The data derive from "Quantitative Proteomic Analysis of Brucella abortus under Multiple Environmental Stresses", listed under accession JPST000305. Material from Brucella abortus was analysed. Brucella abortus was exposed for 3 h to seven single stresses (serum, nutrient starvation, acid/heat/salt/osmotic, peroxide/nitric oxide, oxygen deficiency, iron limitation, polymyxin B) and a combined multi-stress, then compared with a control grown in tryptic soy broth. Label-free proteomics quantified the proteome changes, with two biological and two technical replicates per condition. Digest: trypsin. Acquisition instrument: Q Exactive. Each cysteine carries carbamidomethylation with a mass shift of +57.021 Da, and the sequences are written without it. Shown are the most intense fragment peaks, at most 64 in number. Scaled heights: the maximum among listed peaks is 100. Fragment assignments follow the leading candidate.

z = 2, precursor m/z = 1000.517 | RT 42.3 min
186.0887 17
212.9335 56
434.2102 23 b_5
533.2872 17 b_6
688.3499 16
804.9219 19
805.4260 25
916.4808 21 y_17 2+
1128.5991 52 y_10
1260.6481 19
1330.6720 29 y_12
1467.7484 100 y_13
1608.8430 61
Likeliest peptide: APGHAVHAMPSMVITEPVR, 0.90
Mods: none
Monoisotopic mass: 1999.0132 Da
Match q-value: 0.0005
Precursor neutral mass: 1999.019 Da
Order not shown by the fragments: A1-P2, G3-A5, A8-M9, P10-R19